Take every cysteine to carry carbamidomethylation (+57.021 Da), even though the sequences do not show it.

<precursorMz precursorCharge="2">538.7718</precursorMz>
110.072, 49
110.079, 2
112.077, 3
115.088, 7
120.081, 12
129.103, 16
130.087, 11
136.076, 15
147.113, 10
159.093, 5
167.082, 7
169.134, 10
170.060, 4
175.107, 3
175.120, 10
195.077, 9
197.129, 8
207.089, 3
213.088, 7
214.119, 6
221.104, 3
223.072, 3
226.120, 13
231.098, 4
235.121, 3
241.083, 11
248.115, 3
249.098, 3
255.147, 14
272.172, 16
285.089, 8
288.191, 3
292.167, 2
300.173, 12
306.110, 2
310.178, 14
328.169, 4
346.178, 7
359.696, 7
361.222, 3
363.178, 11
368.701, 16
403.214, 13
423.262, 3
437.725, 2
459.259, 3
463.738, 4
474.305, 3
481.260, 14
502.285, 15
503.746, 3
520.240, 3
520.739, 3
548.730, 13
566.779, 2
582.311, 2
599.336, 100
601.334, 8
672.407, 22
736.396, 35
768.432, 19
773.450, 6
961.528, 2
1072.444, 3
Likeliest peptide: DPQHPVMPR (very high)
Calculated monoisotopic mass: 1075.5233 Da | Precursor mass error: +5.3 ppm | From protein: Peptidoglycan recognition protein 3 (PGLYRP3, Q96LB9) | Species: Homo sapiens
Peak assignments:
110.072, 49 = imm H
110.079, 2 = unassigned
112.077, 3 = unassigned
115.088, 7 = unassigned
120.081, 12 = unassigned
129.103, 16 = unassigned
130.087, 11 = unassigned
136.076, 15 = unassigned
147.113, 10 = unassigned
159.093, 5 = unassigned
167.082, 7 = unassigned
169.134, 10 = internal PV-CO
170.060, 4 = unassigned
175.107, 3 = unassigned
175.120, 10 = y(1)
195.077, 9 = b(2)-H2O
197.129, 8 = internal PV
207.089, 3 = unassigned
213.088, 7 = b(2)
214.119, 6 = unassigned
221.104, 3 = unassigned
223.072, 3 = unassigned
226.120, 13 = internal PQ
231.098, 4 = b(4)-NH3++
235.121, 3 = internal HP
241.083, 11 = unassigned
248.115, 3 = unassigned
249.098, 3 = unassigned
255.147, 14 = y(2)-NH3
272.172, 16 = y(2)
285.089, 8 = unassigned
288.191, 3 = unassigned
292.167, 2 = unassigned
300.173, 12 = y(5)++
306.110, 2 = unassigned
310.178, 14 = unassigned
328.169, 4 = internal PVM
346.178, 7 = unassigned
359.696, 7 = unassigned
361.222, 3 = unassigned
363.178, 11 = internal PQH
368.701, 16 = y(6)++
403.214, 13 = y(3)
423.262, 3 = unassigned
437.725, 2 = unassigned
459.259, 3 = unassigned
463.738, 4 = unassigned
474.305, 3 = unassigned
481.260, 14 = y(8)++
502.285, 15 = y(4)
503.746, 3 = unassigned
520.240, 3 = unassigned
520.739, 3 = unassigned
548.730, 13 = unassigned
566.779, 2 = unassigned
582.311, 2 = y(5)-NH3
599.336, 100 = y(5)
601.334, 8 = unassigned
672.407, 22 = unassigned
736.396, 35 = y(6)
768.432, 19 = unassigned
773.450, 6 = unassigned
961.528, 2 = unassigned
1072.444, 3 = unassigned

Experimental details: The specimen is from Homo sapiens. MS/MS fragmentation: HCD.